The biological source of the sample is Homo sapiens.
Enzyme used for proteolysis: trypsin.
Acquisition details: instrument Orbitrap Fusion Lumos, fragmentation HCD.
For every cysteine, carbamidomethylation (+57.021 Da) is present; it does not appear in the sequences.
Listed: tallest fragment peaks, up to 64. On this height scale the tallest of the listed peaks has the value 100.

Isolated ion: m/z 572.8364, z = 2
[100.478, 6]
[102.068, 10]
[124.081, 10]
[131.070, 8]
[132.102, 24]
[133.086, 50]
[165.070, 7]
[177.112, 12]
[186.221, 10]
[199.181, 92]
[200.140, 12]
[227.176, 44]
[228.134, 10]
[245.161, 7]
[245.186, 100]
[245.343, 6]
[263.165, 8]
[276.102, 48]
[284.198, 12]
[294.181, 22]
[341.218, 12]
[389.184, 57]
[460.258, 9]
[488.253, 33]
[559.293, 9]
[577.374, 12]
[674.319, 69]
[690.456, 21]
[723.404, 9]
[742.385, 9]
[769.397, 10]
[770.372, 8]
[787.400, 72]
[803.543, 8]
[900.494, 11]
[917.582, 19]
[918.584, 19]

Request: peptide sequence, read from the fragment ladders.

The precursor at m/z 572.8364 with charge 2+ has a neutral mass of 1143.658 Da.

b ladder (N-terminus first), start = proton (1.007):
b2 276.102: +275.095 = a gap, perhaps M(+15.99) + Q
b3 389.184: +113.082 = L/I
b4 488.253: +99.069 = V
b5 559.293: +71.040 = A
b6 674.319: +115.026 = D
b7 787.400: +113.081 = L/I
b8 900.494: +113.094 = L/I
Going from the last b ion to the whole peptide (MH+ minus water): 226.16 = maybe L/I + L/I

Sequence with mass gaps: [275.095]LVADLL[226.16]. Read L as L or I.

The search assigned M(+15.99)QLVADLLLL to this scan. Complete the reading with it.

275.095: M(+15.99)Q, 275.094 by calculation
226.16: LL, 226.168 by calculation
Whole peptide: calculated 1143.657 Da, measured 1143.658.

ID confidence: 99%
Matched peaks: 132.102 y1, 245.186 y2, 276.102 b2, 389.184 b3, 488.253 b4, 559.293 b5, 674.319 b6, 787.400 b7, 900.494 b8, 227.176 y2-H2O, 723.404 b7-CH4SO, 769.397 b7-H2O, 770.372 b7-NH3, 460.258 a4, 284.198 internal LVA, 341.218 internal QLV